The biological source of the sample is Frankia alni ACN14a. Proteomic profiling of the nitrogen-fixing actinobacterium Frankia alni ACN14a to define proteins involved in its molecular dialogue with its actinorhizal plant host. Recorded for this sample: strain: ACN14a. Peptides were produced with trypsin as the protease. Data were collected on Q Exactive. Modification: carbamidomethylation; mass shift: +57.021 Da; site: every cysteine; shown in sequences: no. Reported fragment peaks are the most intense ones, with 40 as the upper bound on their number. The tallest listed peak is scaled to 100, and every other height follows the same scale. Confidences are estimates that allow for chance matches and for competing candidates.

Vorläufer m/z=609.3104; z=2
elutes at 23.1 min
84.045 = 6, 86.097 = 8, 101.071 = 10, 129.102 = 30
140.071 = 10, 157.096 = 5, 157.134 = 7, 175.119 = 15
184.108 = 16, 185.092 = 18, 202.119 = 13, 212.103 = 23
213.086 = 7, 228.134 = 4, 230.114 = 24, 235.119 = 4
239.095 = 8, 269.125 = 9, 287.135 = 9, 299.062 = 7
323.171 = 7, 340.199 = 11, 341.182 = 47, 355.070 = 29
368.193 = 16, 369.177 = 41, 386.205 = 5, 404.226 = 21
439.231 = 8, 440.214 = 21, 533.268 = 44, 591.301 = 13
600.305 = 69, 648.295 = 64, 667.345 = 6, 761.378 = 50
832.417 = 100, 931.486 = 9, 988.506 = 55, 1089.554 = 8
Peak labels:
175.119,y1
404.226,y4
533.268,y5
648.295,y6
761.378,y7
832.417,y8
931.486,y9
988.506,y10
1089.554,y11
230.114,b2
287.135,b3
386.205,b4
212.103,b2-H2O
213.086,b2-NH3
269.125,b3-H2O
368.193,b4-H2O
369.177,b4-NH3
439.231,b5-H2O
440.214,b5-NH3
667.345,b7-H2O
101.071,a1
202.119,a2
600.305,p-H2O++
129.102,int(GV-CO)
157.096,int(GV)
228.134,int(GVA)
84.045,imm(E-H2O)
86.097,imm(L/I)
Peptide: QTGVAIDEGTAR
Chance of being right: 0.99
Formula: C49H84N16O20
Calculated mass: 1216.6048 Da
Precursor error: +1.2 ppm
Measured neutral mass: 1216.606 Da
Order taken from the database: G9-A11